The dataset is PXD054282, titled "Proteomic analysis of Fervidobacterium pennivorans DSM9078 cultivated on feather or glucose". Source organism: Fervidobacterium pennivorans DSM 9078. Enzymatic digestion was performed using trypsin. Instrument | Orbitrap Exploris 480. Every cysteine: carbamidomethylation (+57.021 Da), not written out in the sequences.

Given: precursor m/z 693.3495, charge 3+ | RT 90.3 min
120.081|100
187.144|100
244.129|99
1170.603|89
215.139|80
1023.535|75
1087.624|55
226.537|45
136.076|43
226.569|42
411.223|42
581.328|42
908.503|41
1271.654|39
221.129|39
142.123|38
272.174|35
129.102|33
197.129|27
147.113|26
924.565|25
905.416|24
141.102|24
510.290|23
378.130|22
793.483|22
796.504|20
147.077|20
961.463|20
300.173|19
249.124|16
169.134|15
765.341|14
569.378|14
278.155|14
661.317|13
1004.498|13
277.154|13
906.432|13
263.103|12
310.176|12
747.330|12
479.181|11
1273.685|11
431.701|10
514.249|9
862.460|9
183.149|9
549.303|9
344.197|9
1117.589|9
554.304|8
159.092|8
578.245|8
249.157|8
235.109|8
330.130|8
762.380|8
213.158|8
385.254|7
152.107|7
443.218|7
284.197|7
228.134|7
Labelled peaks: immonium F = 120.081; y(1)-H2O = 129.102; immonium Y = 136.076; y(1) = 147.113; y(2) = 278.155; b(8)++ = 431.701; y(4) = 554.304; b(7)-H2O = 747.330; b(7) = 765.341; y(7) = 905.416; b(9) = 961.463; y(8) = 1004.498; y(9) = 1117.589
Best candidate: TGKEFDSPVLVGYMYIMK (confidence 90%)
PTMs: none
Formula: C96H148N20O27S2
Calculated monoisotopic mass: 2077.0264 Da
Precursor error: +0.1 ppm
Source protein: DNA-directed RNA polymerase subunit beta (rpoB, H9UF09)
Residues: 1047-1064
Species: Fervidobacterium pennivorans
Precursor neutral mass: 2077.027 Da
Stretches of unproven order: T1-S7, G12-M14, Y15-I16
Probable second peptide in the scan: ITFDDVLAVTYK [z=2] - b(2) = 215.139; y(2) = 310.176; y(3) = 411.223; y(4) = 510.290; y(5) = 581.328; y(7) = 793.483; y(8) = 908.503; y(9) = 1023.535; y(10) = 1170.603; y(11) = 1271.654